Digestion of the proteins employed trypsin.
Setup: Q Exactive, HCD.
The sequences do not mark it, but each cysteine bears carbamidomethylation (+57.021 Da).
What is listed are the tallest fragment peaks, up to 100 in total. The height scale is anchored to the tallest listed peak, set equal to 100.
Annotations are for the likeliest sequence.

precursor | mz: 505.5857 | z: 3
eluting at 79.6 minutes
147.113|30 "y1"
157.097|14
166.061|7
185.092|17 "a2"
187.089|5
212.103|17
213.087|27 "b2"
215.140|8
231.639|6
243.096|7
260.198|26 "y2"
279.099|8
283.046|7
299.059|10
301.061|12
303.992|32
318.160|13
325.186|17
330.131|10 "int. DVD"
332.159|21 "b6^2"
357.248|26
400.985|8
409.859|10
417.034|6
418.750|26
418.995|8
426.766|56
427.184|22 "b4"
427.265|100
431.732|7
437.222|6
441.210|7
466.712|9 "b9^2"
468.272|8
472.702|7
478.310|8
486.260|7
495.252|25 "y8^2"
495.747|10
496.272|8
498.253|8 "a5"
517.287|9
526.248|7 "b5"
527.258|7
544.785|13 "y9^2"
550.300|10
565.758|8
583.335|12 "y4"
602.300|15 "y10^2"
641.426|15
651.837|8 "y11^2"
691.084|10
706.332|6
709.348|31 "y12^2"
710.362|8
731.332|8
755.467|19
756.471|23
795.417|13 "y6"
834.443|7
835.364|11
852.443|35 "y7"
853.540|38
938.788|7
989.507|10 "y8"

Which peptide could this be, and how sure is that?
PDVDVHGPDWHLK
Confidence in the match: secure, 99%
Also possible: nothing close

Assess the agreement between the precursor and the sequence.
Calculation gives m/z 505.5844, hence an error of +2.6 ppm.

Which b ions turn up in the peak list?
b2, b4, b5, b6 and b9.

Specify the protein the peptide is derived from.
AHNAK nucleoprotein (AHNAK, A0A3Q1NE82), residues 866 to 878.

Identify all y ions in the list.
y1, y2, y4, y6, y7, y8, y9, y10, y11 and y12.